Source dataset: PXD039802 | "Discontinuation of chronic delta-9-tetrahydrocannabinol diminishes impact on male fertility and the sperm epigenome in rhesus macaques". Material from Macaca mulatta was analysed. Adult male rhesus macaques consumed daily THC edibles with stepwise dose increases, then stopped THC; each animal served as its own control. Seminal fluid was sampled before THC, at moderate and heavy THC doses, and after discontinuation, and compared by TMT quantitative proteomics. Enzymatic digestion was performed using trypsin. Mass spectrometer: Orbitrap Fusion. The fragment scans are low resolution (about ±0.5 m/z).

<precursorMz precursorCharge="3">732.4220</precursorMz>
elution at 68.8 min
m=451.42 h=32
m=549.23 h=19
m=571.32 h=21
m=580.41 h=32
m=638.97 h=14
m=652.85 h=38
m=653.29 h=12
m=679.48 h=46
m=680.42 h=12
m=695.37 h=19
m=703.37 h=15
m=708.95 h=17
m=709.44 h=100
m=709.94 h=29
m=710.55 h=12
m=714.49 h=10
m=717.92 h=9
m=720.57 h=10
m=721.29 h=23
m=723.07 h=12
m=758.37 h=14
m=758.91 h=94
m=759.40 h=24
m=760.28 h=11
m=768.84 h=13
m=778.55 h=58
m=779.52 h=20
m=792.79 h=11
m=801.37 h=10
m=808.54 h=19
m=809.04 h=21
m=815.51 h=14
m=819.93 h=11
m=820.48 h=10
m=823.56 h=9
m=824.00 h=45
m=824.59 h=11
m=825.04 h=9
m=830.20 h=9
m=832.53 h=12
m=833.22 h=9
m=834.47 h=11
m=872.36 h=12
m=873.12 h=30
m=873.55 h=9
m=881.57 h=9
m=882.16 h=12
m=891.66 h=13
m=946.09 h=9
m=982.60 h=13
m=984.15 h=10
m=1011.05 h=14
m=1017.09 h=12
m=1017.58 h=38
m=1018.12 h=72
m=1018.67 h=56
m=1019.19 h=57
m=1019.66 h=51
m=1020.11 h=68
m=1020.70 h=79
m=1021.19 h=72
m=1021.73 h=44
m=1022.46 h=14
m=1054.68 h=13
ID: [+304.2071]-EDC[+57.0215]K[+304.2071]YIVVEK[+304.2071], 99%
Monoisotopic mass: 2194.2489 Da
Cleavages seen: 8 of 9
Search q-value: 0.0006
Stretches of unproven order: C3-K4
Annotation:
451.42 y1
580.41 y2
679.48 y3
778.55 y4
891.66 y5
1054.68 y6
824.00 y8^2
881.57 y9^2
549.23 b2
571.32 b4^2
652.85 b5^2
758.91 b7^2
808.54 b8^2
873.12 b9^2
709.44 b6^2 or b3
680.42 y3 13C
779.52 y4 13C